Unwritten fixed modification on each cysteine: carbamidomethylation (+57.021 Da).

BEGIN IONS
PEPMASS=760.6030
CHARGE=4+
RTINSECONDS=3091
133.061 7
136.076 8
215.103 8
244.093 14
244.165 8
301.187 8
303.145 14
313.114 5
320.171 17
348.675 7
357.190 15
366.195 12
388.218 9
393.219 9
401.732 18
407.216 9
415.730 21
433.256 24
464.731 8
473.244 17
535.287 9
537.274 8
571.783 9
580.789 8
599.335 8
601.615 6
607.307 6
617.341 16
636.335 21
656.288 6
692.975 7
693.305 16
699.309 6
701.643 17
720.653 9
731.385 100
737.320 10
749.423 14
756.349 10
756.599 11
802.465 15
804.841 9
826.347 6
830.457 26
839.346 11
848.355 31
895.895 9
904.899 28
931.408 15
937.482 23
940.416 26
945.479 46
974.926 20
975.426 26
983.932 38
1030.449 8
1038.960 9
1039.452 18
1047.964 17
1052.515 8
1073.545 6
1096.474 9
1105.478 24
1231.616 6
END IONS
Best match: YRLPSNVDQSALSCSLSADGMLTFSGPK, carrying a calcium ion in place of two protons (+37.947 Da) at an undetermined site (probable)
Precursor neutral mass: 3038.383 Da
Fragment matches: 136.076 imm Y | 215.103 int(VD) | 244.093 int(DQ) | 244.165 y2+ | 301.187 y3+ | 303.145 b2-NH3+ | 320.171 b2+ | 357.190 b6-H2O++ | 366.195 b6++ | 388.218 y4+ | 407.216 b7-NH3++ | 415.730 b7++ | 433.256 b3+ | 464.731 b8-NH3++ | 473.244 b8++ | 535.287 y5+ | 537.274 b9++ | 571.783 b10-H2O++ | 580.789 b10++ | 599.335 b5-H2O+ | 607.307 b11-H2O++ | 617.341 b5+ | 636.335 y6+ | 731.385 b6+ | 749.423 y7+ | 756.349 parent-NH3++++ | 756.599 parent-NH3++++ 13C | 804.841 y15++ | 830.457 b7+ | 839.346 y16-H2O++ | 848.355 y16++ | 895.895 y17-H2O++ | 904.899 y17++ | 931.408 y18-H2O++ | 937.482 y9+ | 940.416 y18++ | 945.479 b8+ | 974.926 y19-H2O++ | 975.426 y19-NH3++ | 983.932 y19++ | 1038.960 y20-H2O++ | 1039.452 y20-NH3++ | 1047.964 y20++ | 1073.545 b9+ | 1096.474 y21-H2O++ | 1105.478 y21++ | 1231.616 b11+

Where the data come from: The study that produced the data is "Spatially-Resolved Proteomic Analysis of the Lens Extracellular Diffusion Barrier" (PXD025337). Sample origin: Bos taurus. enzyme=trypsin. The mass spectrometer used was Q Exactive Plus, with HCD as the fragmentation method.